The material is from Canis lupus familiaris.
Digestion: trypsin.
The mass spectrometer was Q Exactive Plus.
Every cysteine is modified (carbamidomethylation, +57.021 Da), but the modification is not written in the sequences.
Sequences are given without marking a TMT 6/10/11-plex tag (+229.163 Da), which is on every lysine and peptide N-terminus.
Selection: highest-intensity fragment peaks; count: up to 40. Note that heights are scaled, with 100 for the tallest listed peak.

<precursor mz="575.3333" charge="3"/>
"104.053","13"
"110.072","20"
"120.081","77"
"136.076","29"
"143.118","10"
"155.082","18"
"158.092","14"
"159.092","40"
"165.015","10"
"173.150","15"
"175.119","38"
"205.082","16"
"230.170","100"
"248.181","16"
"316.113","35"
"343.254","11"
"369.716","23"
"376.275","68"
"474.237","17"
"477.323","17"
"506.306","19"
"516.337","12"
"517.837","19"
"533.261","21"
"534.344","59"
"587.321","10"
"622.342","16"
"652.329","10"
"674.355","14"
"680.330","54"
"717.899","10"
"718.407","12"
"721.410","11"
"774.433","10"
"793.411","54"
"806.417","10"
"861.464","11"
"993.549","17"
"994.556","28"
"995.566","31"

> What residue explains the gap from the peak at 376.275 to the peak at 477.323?
Difference 101.048, in line with threonine (T) (residue mass 101.048).

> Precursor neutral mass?
Result 1722.978 Da; calc: (m/z − 1.00728) × 3.

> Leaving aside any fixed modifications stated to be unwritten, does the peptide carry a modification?
Nope.

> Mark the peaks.
230.170 is intact tag, 120.081 is Imm-F, 376.275 is y(1), 534.344 is y(3), 680.330 is b(4), 793.411 is b(5), 533.261 is b(3), 477.323 is y(2), 104.053 is Imm-M, 516.337 is y(3)-H2O, 652.329 is a(4)

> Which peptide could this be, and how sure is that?
GDMFLVANLGTK - very high

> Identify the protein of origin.
Biotinidase (BTD, A0A8I3PQM5), residues 154 to 165 (not unique: other genes encoding it, 3).

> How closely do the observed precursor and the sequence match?
The error is +2.1 ppm relative to the theoretical m/z of 575.3321.